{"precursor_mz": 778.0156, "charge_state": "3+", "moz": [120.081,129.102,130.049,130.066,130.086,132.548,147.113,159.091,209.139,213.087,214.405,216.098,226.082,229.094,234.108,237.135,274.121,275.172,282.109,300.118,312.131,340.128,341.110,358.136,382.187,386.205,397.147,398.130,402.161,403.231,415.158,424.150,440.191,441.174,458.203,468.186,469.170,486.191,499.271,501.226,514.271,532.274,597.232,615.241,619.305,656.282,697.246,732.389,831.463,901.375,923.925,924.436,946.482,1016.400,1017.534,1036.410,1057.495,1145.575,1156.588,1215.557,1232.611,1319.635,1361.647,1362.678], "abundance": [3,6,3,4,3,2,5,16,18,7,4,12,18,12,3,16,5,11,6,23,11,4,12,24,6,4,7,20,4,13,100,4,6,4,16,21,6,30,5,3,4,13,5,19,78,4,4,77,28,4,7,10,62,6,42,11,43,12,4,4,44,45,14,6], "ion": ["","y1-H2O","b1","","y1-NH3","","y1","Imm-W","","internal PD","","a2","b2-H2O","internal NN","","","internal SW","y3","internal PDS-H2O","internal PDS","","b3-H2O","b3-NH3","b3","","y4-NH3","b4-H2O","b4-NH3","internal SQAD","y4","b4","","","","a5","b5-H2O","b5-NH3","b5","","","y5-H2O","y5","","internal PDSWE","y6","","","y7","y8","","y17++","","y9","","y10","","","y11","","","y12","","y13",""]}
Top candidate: [+42.0106]-SNNGAPDSWESQADVISEQGAK
Confidence in the match: 99%
Modified residues: acetylation on the N-terminus
Precursor error: -0.1 ppm
Cleavages seen: 16 of 21
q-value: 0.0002
Neutral mass: 2331.025 Da

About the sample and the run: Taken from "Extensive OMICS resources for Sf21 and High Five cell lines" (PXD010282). Species in the dataset: Spodoptera frugiperda and Trichoplusia ni. Experimental condition: strain: High Five; material: cells; extract: tryptic peptides, high pH reversed-phase prefractionated; method: MaxQuant Andromeda peak list, HCD FTMS. Cleavage enzyme: trypsin. These are deconvoluted peaks, so an ion of higher charge, the precursor included, can appear at its 1+ m/z.